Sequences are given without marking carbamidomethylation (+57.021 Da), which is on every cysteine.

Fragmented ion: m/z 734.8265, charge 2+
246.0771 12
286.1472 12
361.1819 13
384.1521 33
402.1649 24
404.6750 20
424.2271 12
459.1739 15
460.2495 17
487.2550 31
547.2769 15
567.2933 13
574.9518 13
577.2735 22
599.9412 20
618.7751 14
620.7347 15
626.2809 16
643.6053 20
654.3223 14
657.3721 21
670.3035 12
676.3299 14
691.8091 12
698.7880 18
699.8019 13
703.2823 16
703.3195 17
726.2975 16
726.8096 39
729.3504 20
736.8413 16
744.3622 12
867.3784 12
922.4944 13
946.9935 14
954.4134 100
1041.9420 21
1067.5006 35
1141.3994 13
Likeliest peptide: ESGQISYDEVGER (secure)
Modified residues: none
Chemical formula: C60H93N17O26
Error: -6.3 ppm
Matched intensity: 33%
Bond coverage: 6 of 12
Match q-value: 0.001
Protein: Desmoplakin (DSP, P15924)
Taxon: Homo sapiens
Neutral mass: 1467.638 Da
Cleavage: one end was not made by the enzyme
Matched peaks: 286.1472: y2-H2O | 361.1819: y3 | 384.1521: b4-H2O | 402.1649: b4 | 460.2495: y4 | 670.3035: y12++ | 867.3784: y7 | 954.4134: y8 | 1067.5006: y9

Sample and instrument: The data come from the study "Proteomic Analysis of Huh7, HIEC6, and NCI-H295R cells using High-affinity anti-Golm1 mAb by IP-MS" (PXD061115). Organism: Homo sapiens. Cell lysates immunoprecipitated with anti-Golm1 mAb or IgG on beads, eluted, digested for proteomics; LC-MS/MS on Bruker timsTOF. Recorded for this sample: strain: HIEC-6; treatment: anti-Golm1 (GP73) antibody pull-down; extract: immunoprecipitation. Digestion enzyme: trypsin. Data acquired on Bruker Daltonics timsTOF series.